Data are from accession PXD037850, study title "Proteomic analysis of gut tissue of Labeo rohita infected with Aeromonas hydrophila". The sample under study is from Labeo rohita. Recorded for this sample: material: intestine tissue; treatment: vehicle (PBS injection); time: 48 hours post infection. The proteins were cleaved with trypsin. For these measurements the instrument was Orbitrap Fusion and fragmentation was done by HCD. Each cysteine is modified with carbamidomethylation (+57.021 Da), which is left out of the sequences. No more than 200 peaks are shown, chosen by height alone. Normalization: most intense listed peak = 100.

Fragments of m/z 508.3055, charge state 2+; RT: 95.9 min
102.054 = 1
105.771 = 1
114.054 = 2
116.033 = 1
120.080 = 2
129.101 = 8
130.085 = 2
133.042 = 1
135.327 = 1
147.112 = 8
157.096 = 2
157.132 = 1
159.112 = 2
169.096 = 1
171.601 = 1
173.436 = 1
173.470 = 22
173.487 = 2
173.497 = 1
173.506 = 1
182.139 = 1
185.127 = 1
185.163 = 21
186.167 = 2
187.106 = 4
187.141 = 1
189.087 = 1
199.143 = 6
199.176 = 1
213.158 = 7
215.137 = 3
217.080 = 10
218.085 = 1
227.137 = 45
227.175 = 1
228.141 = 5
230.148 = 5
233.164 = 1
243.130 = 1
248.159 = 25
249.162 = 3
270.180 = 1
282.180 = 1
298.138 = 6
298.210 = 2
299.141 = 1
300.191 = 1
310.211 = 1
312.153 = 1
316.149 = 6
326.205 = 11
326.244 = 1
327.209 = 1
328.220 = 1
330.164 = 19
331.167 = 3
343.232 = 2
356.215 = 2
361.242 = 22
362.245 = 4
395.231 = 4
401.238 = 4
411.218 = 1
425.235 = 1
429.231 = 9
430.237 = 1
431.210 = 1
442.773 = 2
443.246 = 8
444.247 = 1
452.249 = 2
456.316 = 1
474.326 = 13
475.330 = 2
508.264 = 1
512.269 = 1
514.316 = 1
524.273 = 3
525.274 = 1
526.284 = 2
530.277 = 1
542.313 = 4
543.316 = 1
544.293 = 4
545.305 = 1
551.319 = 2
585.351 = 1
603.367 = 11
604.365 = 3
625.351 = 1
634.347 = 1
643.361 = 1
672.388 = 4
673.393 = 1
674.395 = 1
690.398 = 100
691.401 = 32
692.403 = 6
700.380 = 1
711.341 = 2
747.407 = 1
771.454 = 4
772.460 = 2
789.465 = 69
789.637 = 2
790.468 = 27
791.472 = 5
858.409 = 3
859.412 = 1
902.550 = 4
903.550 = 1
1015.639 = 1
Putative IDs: {"[+42.0106]-AIVSEILTK": "99%"}
Formula: C46H82N10O15; Matched intensity: 87%; Precursor neutral mass: 1014.596 Da
Annotation: 147.112: y(1), 248.159: y(2), 361.242: y(3), 474.326: y(4), 603.367: y(5), 690.398: y(6), 789.465: y(7), 902.550: y(8), 114.054: b(1), 227.137: b(2), 326.205: b(3), 129.101: y(1)-H2O, 130.085: y(1)-NH3, 230.148: y(2)-H2O, 343.232: y(3)-H2O, 456.316: y(4)-H2O, 585.351: y(5)-H2O, 672.388: y(6)-H2O, 771.454: y(7)-H2O, 442.773: y(8)-H2O++, 395.231: b(4)-H2O, 524.273: b(5)-H2O, 199.143: a(2), 298.210: a(3), 159.112: internal-VS-CO, 169.096: internal-VS-H2O, 185.163: internal-IV-CO, 187.106: internal-VS, 189.087: internal-SE-CO, 213.158: internal-IV, 215.137: internal-LT, 217.080: internal-SE, 227.175: internal-IL, 282.180: internal-IVS-H2O, 298.138: internal-VSE-H2O, 300.191: internal-IVS, 310.211: internal-ILT-H2O, 312.153: internal-SEI-H2O, 316.149: internal-VSE, 328.220: internal-ILT, 330.164: internal-SEI, 356.215: internal-EIL, 429.231: internal-IVSE, 443.246: internal-SEIL, 102.054: imm. E, 186.167: internal-IV-CO isotope, 218.085: internal-SE isotope, 228.141: b(2) isotope, 249.162: y(2) isotope, 299.141: internal-VSE-H2O isotope, 327.209: b(3) isotope, 331.167: internal-SEI isotope, 362.245: y(3) isotope, 430.237: internal-IVSE isotope, 444.247: internal-SEIL isotope, 475.330: y(4) isotope, 525.274: b(5)-H2O isotope, 604.365: y(5) isotope, 673.393: y(6)-H2O isotope, 674.395: y(6)-H2O 2nd isotope, 691.401: y(6) isotope, 692.403: y(6) 2nd isotope, 772.460: y(7)-H2O isotope, 790.468: y(7) isotope, 791.472: y(7) 2nd isotope, 903.550: y(8) isotope